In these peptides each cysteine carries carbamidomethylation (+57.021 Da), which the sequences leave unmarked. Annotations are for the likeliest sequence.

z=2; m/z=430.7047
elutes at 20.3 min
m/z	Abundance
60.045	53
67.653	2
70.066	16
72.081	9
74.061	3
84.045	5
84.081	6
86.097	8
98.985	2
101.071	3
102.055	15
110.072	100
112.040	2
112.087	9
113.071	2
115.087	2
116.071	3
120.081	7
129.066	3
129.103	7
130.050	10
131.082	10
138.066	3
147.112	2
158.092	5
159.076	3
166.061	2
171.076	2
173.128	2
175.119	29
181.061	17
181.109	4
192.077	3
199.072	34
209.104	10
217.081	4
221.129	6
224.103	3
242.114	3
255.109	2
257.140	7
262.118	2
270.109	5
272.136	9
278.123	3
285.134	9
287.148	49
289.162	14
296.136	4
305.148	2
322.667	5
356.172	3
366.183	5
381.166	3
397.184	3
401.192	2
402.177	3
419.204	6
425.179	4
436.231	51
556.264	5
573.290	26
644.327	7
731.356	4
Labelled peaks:
y1: 175.119
y2: 289.162
y3: 436.231
y4: 573.290
y4++: 287.148
y5: 644.327
y5++: 322.667
y6: 731.356
y6++: 366.183
b1: 130.050
b2: 217.081
b4: 425.179
y1-NH3: 158.092
y2-NH3: 272.136
y3-NH3: 419.204
y4-NH3: 556.264
b2-H2O: 199.072
b3-H2O: 270.109
a1: 102.055
a4: 397.184
SA-CO internal: 131.082
SA internal: 159.076
AH-CO internal: 181.109
AH internal: 209.104
HF-CO internal: 257.140
FN internal: 262.118
SAH-H2O internal: 278.123
HF internal: 285.134
SAH internal: 296.136
AHF internal: 356.172
S immonium: 60.045
H immonium: 110.072
R-NH3 immonium: 112.087
F immonium: 120.081
Best hit: [Acetyl]-SSAHFNR, 99%
Modified residues: acetylation on the N-terminus; Monoisotopic mass: 859.3937 Da; Matched intensity: 80%; Backbone bonds with an ion: 6 of 6; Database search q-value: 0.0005; From protein: Calponin-1 (CNN1, P51911); Residues: 2-8; Protein's organism: Homo sapiens

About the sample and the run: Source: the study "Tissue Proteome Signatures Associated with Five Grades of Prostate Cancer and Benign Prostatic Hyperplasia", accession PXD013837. The sample was sourced from Homo sapiens. The sample: material: prostate tissue; clinical group: benign prostatic hyperplasia. Enzyme: trypsin. MS/MS on Q Exactive, fragmentation by HCD.